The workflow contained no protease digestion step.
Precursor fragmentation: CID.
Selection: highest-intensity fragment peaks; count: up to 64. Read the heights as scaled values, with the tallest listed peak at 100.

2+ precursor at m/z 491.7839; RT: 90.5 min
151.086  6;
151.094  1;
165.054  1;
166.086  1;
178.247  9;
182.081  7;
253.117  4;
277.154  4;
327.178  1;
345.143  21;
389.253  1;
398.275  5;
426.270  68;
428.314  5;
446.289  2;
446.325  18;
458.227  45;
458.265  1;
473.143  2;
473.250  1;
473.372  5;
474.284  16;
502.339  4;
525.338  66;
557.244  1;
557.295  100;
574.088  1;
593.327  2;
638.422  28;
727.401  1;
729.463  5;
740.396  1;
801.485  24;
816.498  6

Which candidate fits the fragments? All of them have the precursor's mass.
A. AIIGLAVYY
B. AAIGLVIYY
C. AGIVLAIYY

Answer: B
Totals of matched b and y ions: 4 for A, 9 for B and 6 for C.

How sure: 0.95
Annotated peaks:
* 182.081 = y1
* 345.143 = y2
* 458.227 = y3
* 557.295 = y4
* 727.401 = y6
* 426.270 = b5
* 525.338 = b6
* 638.422 = b7
* 801.485 = b8
* 398.275 = a5
* 277.154 = internal-IY
Probable second peptide in the scan: KLFIGGLSF, charge 2, m/z 491.29; its peaks: y1 166.086, y2 253.117, b3 389.253, b4 502.339, y6 593.327, b7 729.463, y7 740.396, b8 816.498